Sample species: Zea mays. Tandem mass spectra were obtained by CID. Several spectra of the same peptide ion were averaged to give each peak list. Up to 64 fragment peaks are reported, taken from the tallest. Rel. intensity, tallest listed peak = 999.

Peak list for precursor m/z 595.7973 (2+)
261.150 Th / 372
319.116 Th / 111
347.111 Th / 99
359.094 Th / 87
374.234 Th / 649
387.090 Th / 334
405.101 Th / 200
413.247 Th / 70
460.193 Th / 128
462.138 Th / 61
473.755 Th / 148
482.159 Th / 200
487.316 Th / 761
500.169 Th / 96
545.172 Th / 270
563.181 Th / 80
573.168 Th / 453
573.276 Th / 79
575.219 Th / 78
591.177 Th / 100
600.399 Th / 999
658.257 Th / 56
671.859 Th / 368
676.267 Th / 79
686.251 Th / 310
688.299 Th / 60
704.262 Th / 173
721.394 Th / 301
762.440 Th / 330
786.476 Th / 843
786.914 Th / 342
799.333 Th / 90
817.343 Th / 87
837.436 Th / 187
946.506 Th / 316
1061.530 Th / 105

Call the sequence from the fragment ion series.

Precursor m/z 595.7973 at 2+ works out to 1189.580 Da neutral mass.

y ions, from the C-terminus, starting at water plus a proton (19.018):
y 261.150: +242.132 = a gap that may be E + L/I, or K + N (this step gives no order)
y 374.234: +113.084 = L/I
y 487.316: +113.082 = L/I
y 600.399: +113.083 = L/I
y 786.476: +186.077 = W
y 946.506: +160.030 = a gap that may be C + G (this step gives no order)
y 1061.530: +115.024 = D
Gap from the last y ion to MH+: 129.06 = E

b ions: N-terminus first, starting mass one proton (1.007):
b 405.101: +404.094 = a gap of unknown composition
b 591.177: +186.076 = W
b 704.262: +113.085 = L/I
b 817.343: +113.081 = L/I

Putting the steps together: ED<160.030>WLLL<242.132>. This is not a full sequence. L = Leu or Ile.

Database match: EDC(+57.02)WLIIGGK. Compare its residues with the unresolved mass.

160.030 = C(+57.02) (calculated 160.031)
242.132 = GGK (calculated 242.138)
The peptide's calculated mass is 1189.580 Da.

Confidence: 99%
Ion assignments: {"600.399": "y6", "786.476": "y7", "487.316": "y5", "374.234": "y4", "573.168": "b4-H2O", "261.150": "y3", "387.090": "b3-H2O", "946.506": "y8", "686.251": "b5-H2O", "405.101": "b3", "704.262": "b5", "473.755": "y8(2+)", "460.193": "int(C(+57.02)WL)", "319.116": "int(C(+57.02)W-CO)", "1061.530": "y9", "591.177": "b4", "347.111": "int(C(+57.02)W)", "799.333": "b6-H2O", "817.343": "b6", "563.181": "a4", "573.276": "int(C(+57.02)WLI)", "676.267": "a5", "575.219": "int(DC(+57.02)WL)", "413.247": "int(WLI)", "462.138": "int(DC(+57.02)W)"}